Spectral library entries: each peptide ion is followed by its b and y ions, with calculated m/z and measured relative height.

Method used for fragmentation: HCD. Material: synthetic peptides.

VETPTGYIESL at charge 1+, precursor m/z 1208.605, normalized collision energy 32
132.102	7	y1
219.134	13	y2
229.118	43	b2
330.166	62	b3
348.177	12	y3
427.219	7	b4
461.261	4	y4
585.288	24	b6
624.324	5	y5
748.351	100	b7
861.435	48	b8
879.446	86	y8
980.494	21	y9
990.478	5	b9

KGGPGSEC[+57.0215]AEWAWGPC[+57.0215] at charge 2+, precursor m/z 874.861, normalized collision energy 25
179.048	14	y1
276.101	90	y2
333.123	100	y3
519.202	38	y4
590.239	7	y5
613.294	3	b7
615.764	6	b12++
708.804	4	b13++
737.314	10	b14++
776.318	5	y6
785.841	6	b15++
844.362	5	b9
973.404	11	b10
1159.484	14	b11
1230.521	39	b12
1416.600	50	b13
1473.622	34	b14

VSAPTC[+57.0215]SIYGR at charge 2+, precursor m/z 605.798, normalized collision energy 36
175.119	12	y1
187.108	12	b2
232.140	9	y2
258.145	1	b3
378.179	9	y6++
395.204	21	y3
428.703	3	y7++
477.229	51	y8++
508.288	12	y4
512.748	4	y9++
595.320	43	y5
755.350	72	y6
856.398	77	y7
953.451	100	y8
1024.488	21	y9
1111.520	21	y10

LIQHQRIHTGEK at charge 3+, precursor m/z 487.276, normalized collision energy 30
147.113	15	y1
227.175	16	b2
434.225	11	y4
484.767	20	y8++
513.801	5	b8++
553.297	52	y9++
571.283	7	y5
617.326	100	y10++
657.357	19	b11++
673.868	36	y11++

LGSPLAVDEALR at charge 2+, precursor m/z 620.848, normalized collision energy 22
171.113	4	b2
175.119	2	y1
258.145	9	b3
288.203	1	y2
355.198	2	b4
359.240	1	y3
443.753	1	y8++
468.282	7	b5
488.283	3	y4
492.280	100	y9++
535.796	33	y10++
539.319	8	b6
564.306	2	y11++
603.310	16	y5
638.387	6	b7
702.378	18	y6
753.414	1	b8
773.415	18	y7
882.457	1	b9
886.499	5	y8
953.494	1	b10
983.552	13	y9
1066.578	1	b11
1070.584	2	y10
1127.605	3	y11

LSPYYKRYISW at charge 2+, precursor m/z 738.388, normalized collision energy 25
201.123	5	b2
205.097	4	y1
292.129	6	y2
536.285	6	b8++
589.803	2	y8++
592.827	4	b9++
624.303	2	b5
636.343	5	b10++
638.330	100	y9++
681.846	22	y10++
724.378	4	y5
852.473	6	y6
908.499	1	b7
1015.536	7	y7
1071.562	3	b8
1178.599	4	y8
1184.646	3	b9
1275.652	9	y9

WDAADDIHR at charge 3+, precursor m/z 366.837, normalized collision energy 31
156.593	22	y2++
175.119	85	y1
213.135	24	y3++
270.648	9	y4++
312.178	100	y2
363.680	14	y6++
425.262	63	y3
540.289	56	y4
655.316	75	y5
726.353	52	y6
797.390	1	y7

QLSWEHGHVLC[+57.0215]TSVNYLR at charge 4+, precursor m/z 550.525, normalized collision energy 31
175.119	13	y1
242.150	4	b2
283.158	1	y4++
288.203	12	y2
329.182	1	b3
332.692	1	y5++
396.537	1	b10+++
449.880	1	b11+++
451.266	22	y3
488.225	5	b8++
506.748	1	y8++
515.261	9	b4
537.759	6	b9++
565.309	100	y4
594.301	9	b10++
653.316	1	y16+++
664.378	38	y5
674.317	7	b11++
724.841	1	b12++
751.410	21	y6
852.457	11	y7
975.443	1	b8
1012.488	6	y8

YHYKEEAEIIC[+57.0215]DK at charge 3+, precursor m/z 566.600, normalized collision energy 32
147.113	16	y1
262.140	26	y2
268.131	4	y4++
296.648	1	b4++
301.130	100	b2
324.673	5	y5++
361.169	5	b5++
389.194	1	y6++
422.170	81	y3
424.713	1	y7++
425.690	7	b6++
461.209	10	b7++
464.193	20	b3
525.730	19	b8++
535.254	84	y4
582.272	12	b9++
592.288	4	b4
617.803	16	y10++
638.814	1	b10++
648.339	54	y5
699.334	36	y11++
721.330	5	b5
767.864	15	y12++
776.343	1	b12++
777.381	31	y6
848.418	21	y7
850.373	7	b6
921.410	7	b7
977.461	10	y8
1050.453	16	b8
1106.503	21	y9
1163.537	5	b9
1234.598	3	y10
1276.621	1	b10

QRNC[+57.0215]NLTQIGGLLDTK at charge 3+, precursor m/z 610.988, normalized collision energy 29
147.113	12	y1
200.109	1	b3++
248.160	24	y2
285.167	2	b2
337.145	14	b5++
352.203	1	y7++
363.187	11	y3
393.687	15	b6++
399.210	3	b3
408.745	2	y8++
444.211	16	b7++
476.271	11	y4
508.241	11	b8++
559.241	5	b4
564.783	5	b9++
589.356	3	y5
593.293	4	b10++
621.804	2	b11++
646.377	19	y6
673.283	28	b5
703.398	100	y7
786.368	23	b6
816.483	44	y8
887.415	15	b7
944.541	17	y9
1015.474	19	b8
1045.589	12	y10

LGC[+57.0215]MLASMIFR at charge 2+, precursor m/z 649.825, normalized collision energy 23
171.113	2	b2
175.119	7	y1
322.187	17	y2
331.143	39	b3
435.271	12	y3
462.184	25	b4
564.772	48	y9++
566.312	15	y4
575.268	33	b5
593.282	6	y10++
646.305	25	b6
653.344	57	y5
724.381	100	y6
733.337	6	b7
837.465	61	y7
864.378	6	b8
968.506	41	y8
977.462	7	b9
1124.530	3	b10
1128.536	5	y9
1185.558	11	y10

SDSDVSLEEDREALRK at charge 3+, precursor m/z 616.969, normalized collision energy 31
147.113	10	y1
203.066	37	b2
290.098	5	b3
386.743	6	y6++
405.125	15	b4
444.257	6	y7++
504.194	4	b5
508.778	5	y8++
573.299	12	y9++
629.841	18	y10++
673.357	100	y11++
722.891	42	y12++
780.405	25	y13++
823.921	76	y14++
881.434	9	y15++

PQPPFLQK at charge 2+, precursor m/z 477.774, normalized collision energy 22
147.113	1	y1
226.119	60	b2
275.171	1	y2
316.692	1	y5++
323.171	1	b3
365.218	7	y6++
388.255	1	y3
429.248	1	y7++
535.324	1	y4
567.293	1	b5
632.377	3	y5
680.377	1	b6
729.429	100	y6
808.435	1	b7
857.488	1	y7

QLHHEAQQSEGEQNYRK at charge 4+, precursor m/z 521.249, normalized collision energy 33
147.113	20	y1
358.677	44	b6++
422.707	47	b7++
447.725	18	y7++
512.246	16	y8++
555.762	100	y9++
580.320	49	y4
614.282	18	y15+++
619.792	16	y10++
708.379	44	y5
716.347	19	b6
852.390	16	y14++
894.443	45	y7